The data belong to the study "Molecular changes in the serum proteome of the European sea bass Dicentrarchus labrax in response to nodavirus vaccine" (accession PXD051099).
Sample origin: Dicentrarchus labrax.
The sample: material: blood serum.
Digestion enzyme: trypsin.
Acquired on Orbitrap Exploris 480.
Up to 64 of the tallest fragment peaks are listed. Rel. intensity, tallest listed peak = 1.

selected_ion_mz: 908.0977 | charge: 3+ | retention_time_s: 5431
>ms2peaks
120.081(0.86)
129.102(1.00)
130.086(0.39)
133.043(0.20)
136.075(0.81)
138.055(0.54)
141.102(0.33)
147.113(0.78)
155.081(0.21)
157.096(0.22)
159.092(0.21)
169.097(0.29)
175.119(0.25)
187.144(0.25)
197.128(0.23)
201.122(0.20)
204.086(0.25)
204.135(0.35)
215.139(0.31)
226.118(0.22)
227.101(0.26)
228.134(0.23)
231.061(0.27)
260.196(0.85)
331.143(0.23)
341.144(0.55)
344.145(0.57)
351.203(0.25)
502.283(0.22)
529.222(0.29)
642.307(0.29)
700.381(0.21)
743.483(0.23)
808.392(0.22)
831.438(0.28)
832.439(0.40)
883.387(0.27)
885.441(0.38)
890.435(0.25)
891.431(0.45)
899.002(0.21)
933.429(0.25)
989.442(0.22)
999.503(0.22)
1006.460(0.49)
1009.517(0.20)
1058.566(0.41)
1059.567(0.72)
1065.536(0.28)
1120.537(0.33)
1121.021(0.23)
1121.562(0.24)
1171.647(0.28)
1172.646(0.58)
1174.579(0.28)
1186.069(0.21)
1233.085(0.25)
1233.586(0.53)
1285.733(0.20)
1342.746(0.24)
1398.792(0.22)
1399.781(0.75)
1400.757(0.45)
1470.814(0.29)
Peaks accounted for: 147.113 [y1 +K], 260.196 [y2 +I], 743.483 [y6], 883.387 [y15^2], 1006.460 [y17^2 +FV], 1233.085 [y21^2], 157.096 [b2 +VG], 130.086 [y1-NH3], 129.102 [a2], 341.144 [internal PEN], 120.081 [imm(F)], 133.043 [imm(C(cam))], 1233.586 [y21^2 13C]
Potential peptides:
- VGTPENIFVEC(cam)QDC(cam)TGGDIRVDIK, 0.90
Intensity explained: 29%
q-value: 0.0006
Probable second peptide in the scan: APGQELMFDLVASNNKEEVSLTFGK, charge 3, m/z 908.79; its peaks: 169.097 [b2], 204.135 [y2], 226.118 [b3], 351.203 [y3], 989.442 [b9], 1009.517 [y9]